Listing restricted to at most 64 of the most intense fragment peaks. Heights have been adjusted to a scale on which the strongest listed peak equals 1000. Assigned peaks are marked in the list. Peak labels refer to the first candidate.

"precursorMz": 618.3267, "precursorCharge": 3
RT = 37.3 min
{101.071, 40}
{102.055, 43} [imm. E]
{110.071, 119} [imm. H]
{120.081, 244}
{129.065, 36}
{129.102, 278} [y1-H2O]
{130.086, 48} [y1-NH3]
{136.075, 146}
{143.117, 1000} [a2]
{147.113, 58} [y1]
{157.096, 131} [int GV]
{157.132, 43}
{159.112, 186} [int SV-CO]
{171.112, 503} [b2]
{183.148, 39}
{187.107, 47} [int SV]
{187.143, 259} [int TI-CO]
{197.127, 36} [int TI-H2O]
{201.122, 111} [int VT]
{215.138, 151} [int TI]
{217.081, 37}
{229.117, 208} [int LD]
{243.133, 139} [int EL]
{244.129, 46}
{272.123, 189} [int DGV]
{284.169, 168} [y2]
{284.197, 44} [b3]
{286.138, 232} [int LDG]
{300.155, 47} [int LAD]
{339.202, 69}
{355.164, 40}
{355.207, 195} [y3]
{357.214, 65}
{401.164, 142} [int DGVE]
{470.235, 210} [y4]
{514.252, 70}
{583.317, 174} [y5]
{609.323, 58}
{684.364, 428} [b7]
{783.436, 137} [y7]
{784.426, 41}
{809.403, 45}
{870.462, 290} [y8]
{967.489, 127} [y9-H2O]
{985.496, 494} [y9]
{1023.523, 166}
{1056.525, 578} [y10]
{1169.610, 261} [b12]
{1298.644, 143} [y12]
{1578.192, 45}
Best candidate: GLLDGVELADSVTIDAHK
ID confidence: secure
Theoretical neutral mass: 1851.9578 Da | Error: +0.2 ppm | Bonds covered: 14 of 17 | From protein: Glutamate decarboxylase, putative (VC_1149, Q9KSV7) | Protein's organism: Vibrio cholerae | Precursor neutral mass: 1851.958 Da

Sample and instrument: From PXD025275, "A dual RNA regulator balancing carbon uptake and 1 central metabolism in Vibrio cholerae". Sample species: Vibrio cholerae O1 biovar El Tor str. N16961. Recorded for this sample: material: cell lysate immunoprecipitate; genotype: wild type with empty vector control; treatment: anti-FLAG pull-down; medium: LB; time: mid-log phase. Proteolysis was carried out with trypsin. The instrument was Q Exactive Plus, and the fragmentation method was HCD.